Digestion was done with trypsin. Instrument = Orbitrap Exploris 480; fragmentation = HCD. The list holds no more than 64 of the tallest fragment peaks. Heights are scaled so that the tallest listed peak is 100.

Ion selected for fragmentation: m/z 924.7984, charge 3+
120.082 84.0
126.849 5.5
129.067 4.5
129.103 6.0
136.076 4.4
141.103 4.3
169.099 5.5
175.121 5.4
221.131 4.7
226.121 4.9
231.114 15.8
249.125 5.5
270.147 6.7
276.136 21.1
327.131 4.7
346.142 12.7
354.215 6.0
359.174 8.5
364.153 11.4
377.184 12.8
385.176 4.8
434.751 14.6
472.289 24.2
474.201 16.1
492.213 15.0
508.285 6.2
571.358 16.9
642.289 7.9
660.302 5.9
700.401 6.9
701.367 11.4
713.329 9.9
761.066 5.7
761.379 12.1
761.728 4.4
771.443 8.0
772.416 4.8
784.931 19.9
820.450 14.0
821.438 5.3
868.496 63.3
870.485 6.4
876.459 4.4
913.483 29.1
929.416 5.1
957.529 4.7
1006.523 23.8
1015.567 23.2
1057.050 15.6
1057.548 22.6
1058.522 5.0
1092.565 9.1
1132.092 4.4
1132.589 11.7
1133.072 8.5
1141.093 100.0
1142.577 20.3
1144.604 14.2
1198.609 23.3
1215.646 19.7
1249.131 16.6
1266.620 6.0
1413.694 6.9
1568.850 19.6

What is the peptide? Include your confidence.
GAFTDPATWGEAPQKAEFPAEVPSIR, confident

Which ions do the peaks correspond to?
120.082 [immonium F], 129.067 [b2], 141.103 [internal-PA-CO], 169.099 [internal-PA], 175.121 [y1], 221.131 [internal-FT-CO], 226.121 [internal-PQ], 231.114 [internal-FT-H2O], 249.125 [internal-FT], 270.147 [internal-PAT], 276.136 [b3], 346.142 [internal-FTD-H2O], 354.215 [internal-PQK], 359.174 [b4-H2O], 364.153 [internal-FTD], 377.184 [b4], 385.176 [internal-TDPA], 434.751 [y8++], 472.289 [y4], 474.201 [b5-H2O], 492.213 [b5], 508.285 [y9++], 571.358 [y5], 642.289 [b7-H2O], 660.302 [b7], 700.401 [y6], 701.367 [internal-PQKAEF], 771.443 [y7], 784.931 [y14++], 820.450 [y15++], 868.496 [y8], 876.459 [y16-NH3++], 913.483 [y17++], 929.416 [b9-H2O], 1006.523 [y18++], 1015.567 [y9], 1057.050 [y19++], 1057.548 [y19++ 13C], 1092.565 [y20++], 1132.092 [y21-H2O++], 1132.589 [y21-NH3++], 1141.093 [y21++], 1144.604 [y10], 1198.609 [y22++], 1215.646 [y11], 1249.131 [y23++], 1568.850 [y14]

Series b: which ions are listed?
b2, b3, b4, b5 and b7.

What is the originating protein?
Aconitate hydratase A (C3Y92_03145, A0A4P6HY93, Solidesulfovibrio carbinolicus), residues 407 to 432.

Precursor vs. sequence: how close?
The computed m/z is 924.7924; the error is therefore +6.4 ppm.